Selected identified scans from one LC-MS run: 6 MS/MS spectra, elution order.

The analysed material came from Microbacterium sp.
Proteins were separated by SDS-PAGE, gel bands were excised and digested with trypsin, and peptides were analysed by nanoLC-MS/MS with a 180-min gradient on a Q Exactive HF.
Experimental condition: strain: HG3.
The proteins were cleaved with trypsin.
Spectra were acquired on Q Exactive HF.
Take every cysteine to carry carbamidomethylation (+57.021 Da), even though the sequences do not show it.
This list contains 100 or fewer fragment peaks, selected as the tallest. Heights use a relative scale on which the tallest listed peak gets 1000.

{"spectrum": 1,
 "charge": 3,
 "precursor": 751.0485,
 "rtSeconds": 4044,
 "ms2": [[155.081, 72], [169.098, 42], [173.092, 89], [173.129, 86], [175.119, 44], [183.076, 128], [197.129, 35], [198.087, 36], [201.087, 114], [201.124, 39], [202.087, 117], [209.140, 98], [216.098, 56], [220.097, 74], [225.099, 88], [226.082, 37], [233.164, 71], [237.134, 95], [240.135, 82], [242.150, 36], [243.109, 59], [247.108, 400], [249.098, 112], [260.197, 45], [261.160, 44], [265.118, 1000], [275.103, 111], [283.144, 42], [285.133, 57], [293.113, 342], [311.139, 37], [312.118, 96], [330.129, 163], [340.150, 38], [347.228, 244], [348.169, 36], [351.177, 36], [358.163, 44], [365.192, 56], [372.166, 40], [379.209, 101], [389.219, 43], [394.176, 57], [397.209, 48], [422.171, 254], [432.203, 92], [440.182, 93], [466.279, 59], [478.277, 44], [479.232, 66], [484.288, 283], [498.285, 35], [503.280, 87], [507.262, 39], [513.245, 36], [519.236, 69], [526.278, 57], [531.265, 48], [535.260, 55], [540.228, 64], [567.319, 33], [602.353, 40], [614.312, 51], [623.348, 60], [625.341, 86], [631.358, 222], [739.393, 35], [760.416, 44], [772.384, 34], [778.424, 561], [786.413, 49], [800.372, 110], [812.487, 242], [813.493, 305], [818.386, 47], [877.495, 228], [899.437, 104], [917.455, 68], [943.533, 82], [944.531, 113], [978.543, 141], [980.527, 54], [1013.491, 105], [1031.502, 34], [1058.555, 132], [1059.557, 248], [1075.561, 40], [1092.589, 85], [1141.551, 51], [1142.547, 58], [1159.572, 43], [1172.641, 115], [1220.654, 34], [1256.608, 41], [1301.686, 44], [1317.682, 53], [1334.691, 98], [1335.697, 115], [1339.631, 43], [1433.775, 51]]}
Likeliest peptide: EYFLQHVNQNTVFFHSLK (99%)
Matched peaks: 260.197 (y(2)); 347.228 (y(3)); 484.288 (y(4)); 631.358 (y(5)); 778.424 (y(6)); 877.495 (y(7)); 978.543 (y(8)); 1092.589 (y(9)); 1220.654 (y(10)); 1334.691 (y(11)); 1433.775 (y(12)); 293.113 (b(2)); 440.182 (b(3)); 818.386 (b(6)); 917.455 (b(7)); 1031.502 (b(8)); 1159.572 (b(9)); 466.279 (y(4)-18); 760.416 (y(6)-18); 1075.561 (y(9)-17); 1317.682 (y(11)-17); 275.103 (b(2)-18); 422.171 (b(3)-18); 535.260 (b(4)-18); 800.372 (b(6)-18); 899.437 (b(7)-18); 1013.491 (b(8)-18); 1141.551 (b(9)-18); 1142.547 (b(9)-17); 265.118 (a(2)); 173.129 (internal TV-28); 198.087 (internal NT-18); 201.124 (internal TV); 209.140 (internal HV-28); 216.098 (internal NT); 225.099 (internal HS); 233.164 (internal FL-28); 237.134 (internal HV); 242.150 (internal LQ); 243.109 (internal NQ); 261.160 (internal FL); 283.144 (internal YF-28); 285.133 (internal FH); 311.139 (internal YF); 351.177 (internal HVN); 365.192 (internal QHV); 372.166 (internal FHS); 379.209 (internal LQH); 389.219 (internal FLQ); 432.203 (internal FFH); 478.277 (internal LQHV); 519.236 (internal FFHS); 526.278 (internal FLQH); 1335.697 (y(11) M+1)
Probably mixed in: EAEIDMPIVEQVK (2+), giving 201.087 (b(2)); 330.129 (b(3)); 503.280 (y(4)); 602.353 (y(5)); 812.487 (y(7)); 943.533 (y(8)); 1058.555 (y(9))

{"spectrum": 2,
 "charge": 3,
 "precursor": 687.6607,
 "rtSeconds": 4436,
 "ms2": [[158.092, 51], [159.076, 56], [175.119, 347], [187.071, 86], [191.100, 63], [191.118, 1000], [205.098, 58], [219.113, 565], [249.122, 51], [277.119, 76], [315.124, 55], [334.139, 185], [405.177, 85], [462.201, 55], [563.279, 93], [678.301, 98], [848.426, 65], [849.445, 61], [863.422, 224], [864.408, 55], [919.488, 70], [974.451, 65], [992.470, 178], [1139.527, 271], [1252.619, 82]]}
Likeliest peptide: AFADAGFELFEGKDASTER (98%)
Matched peaks: 175.119 (y(1)); 563.279 (y(5)); 678.301 (y(6)); 863.422 (y(8)); 992.470 (y(9)); 1139.527 (y(10)); 1252.619 (y(11)); 219.113 (b(2)); 405.177 (b(4)); 158.092 (y(1)-17); 974.451 (y(9)-18); 191.118 (a(2)); 159.076 (internal AS); 187.071 (internal AD); 205.098 (internal GF); 249.122 (internal FE-28); 277.119 (internal FE); 334.139 (internal FAD)

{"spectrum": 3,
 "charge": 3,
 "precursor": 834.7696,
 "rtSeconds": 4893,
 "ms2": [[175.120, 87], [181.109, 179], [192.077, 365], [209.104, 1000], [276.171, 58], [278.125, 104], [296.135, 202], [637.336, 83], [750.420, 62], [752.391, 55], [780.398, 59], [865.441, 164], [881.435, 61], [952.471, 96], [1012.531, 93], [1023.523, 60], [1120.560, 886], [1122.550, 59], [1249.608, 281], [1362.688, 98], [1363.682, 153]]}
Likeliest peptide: AHSVELLDFKLEPAAEEYLATR (99%)
Matched peaks: 175.120 (y(1)); 276.171 (y(2)); 752.391 (y(6)); 881.435 (y(7)); 952.471 (y(8)); 1023.523 (y(9)); 1120.560 (y(10)); 1249.608 (y(11)); 1362.688 (y(12)); 209.104 (b(2)); 296.135 (b(3)); 637.336 (b(6)); 750.420 (b(7)); 865.441 (b(8)); 278.125 (b(3)-18); 181.109 (a(2)); 1363.682 (y(12) M+1)

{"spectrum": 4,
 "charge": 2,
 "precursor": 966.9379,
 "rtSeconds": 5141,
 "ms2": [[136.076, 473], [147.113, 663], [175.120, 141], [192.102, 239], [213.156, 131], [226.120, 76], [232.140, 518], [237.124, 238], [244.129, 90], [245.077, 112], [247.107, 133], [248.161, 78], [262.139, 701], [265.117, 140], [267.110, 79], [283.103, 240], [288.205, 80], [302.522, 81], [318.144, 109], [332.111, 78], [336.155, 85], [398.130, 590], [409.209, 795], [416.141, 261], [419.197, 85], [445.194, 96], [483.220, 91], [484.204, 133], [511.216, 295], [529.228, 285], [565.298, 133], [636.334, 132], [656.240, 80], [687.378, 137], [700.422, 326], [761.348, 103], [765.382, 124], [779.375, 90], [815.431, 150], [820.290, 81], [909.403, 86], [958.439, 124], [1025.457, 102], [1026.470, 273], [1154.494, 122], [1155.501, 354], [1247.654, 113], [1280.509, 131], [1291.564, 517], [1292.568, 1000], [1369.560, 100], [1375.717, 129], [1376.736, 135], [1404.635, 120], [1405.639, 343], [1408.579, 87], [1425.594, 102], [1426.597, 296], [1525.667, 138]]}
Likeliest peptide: EGNDLIHEMEEAGVFDK (99%)
Matched peaks: 147.113 (y(1)); 262.139 (y(2)); 409.209 (y(3)); 565.298 (y(5)); 636.334 (y(6)); 765.382 (y(7)); 1025.457 (y(9)); 1154.494 (y(10)); 1291.564 (y(11)); 1404.635 (y(12)); 416.141 (b(4)); 529.228 (b(5)); 779.375 (b(7)); 1425.594 (b(13)); 244.129 (y(2)-18); 283.103 (b(3)-18); 398.130 (b(4)-18); 511.216 (b(5)-18); 761.348 (b(7)-18); 1280.509 (b(11)-17); 1408.579 (b(13)-17); 958.439 (p-17^2+); 267.110 (internal HE)

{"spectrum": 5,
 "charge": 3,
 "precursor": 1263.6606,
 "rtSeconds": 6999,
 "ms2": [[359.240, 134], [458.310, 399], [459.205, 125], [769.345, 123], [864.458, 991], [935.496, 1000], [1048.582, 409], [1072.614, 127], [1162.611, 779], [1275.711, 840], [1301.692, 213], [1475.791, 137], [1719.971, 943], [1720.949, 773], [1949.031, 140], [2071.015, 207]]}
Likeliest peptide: TIEDYFPNKLHQQLINDPFTVLNLAGAYDVIAR (90%)
Matched peaks: 359.240 (y(3)); 458.310 (y(4)); 864.458 (y(8)); 935.496 (y(9)); 1048.582 (y(10)); 1162.611 (y(11)); 1275.711 (y(12)); 1719.971 (y(16)); 1949.031 (y(18)); 459.205 (b(4)); 769.345 (b(6))

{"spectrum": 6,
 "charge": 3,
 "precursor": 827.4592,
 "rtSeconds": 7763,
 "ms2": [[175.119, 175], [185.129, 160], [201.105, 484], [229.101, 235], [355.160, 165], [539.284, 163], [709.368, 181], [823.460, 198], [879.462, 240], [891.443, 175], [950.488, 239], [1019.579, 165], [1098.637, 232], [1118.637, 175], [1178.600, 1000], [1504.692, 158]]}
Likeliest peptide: IGPIDLDVPVVLAPMAGITNTAFR (90%)
Matched peaks: 175.119 (y(1)); 709.368 (y(6)); 879.462 (y(8)); 950.488 (y(9)); 1178.600 (y(11)); 823.460 (b(8)); 1019.579 (b(10)); 1118.637 (b(11)); 185.129 (internal LA); 201.105 (internal PM-28); 229.101 (internal PM)